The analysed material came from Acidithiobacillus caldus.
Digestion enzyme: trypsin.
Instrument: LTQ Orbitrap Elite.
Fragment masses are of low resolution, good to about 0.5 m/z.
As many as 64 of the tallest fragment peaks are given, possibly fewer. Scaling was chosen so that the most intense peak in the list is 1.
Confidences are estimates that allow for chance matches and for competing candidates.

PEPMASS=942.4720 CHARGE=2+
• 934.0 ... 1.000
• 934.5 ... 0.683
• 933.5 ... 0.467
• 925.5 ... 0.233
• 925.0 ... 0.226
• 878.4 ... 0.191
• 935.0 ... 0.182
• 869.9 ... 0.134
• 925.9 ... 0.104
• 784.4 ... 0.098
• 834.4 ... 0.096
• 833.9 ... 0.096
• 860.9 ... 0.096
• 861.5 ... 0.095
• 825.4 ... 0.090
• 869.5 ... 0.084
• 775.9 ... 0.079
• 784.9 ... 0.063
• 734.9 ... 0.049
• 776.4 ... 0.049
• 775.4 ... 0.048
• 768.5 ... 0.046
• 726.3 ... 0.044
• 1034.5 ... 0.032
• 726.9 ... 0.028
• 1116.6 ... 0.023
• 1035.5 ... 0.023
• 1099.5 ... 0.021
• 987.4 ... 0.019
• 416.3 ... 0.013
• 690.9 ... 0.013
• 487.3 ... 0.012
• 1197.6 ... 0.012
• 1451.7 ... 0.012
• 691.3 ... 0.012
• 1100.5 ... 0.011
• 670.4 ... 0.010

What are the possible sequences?
QRETTAYHESGHAVVAK (0.99)

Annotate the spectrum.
{"y4+": 416.3, "b6-NH3+": 670.4, "y14-H2O++": 726.9, "b13++": 734.9, "y8+": 768.5, "b14-H2O++": 775.4, "b14++": 784.4, "b15++": 833.9, "b16++ or y16-H2O++": 869.5, "y16++": 878.4, "parent-H2O++": 933.5, "b8+": 987.4, "y10+": 1034.5, "y10+ isotope": 1035.5, "b9-NH3+": 1099.5, "b9-NH3+ isotope": 1100.5, "b9+": 1116.6, "b13-NH3+": 1451.7}

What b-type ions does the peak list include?
b8, b9, b13, b14 and b15.

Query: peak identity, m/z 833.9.
The peak at m/z 833.9 is assigned to b15++, which represents the first 15 residues (QRETTAYHESGHAVV), charge 2+.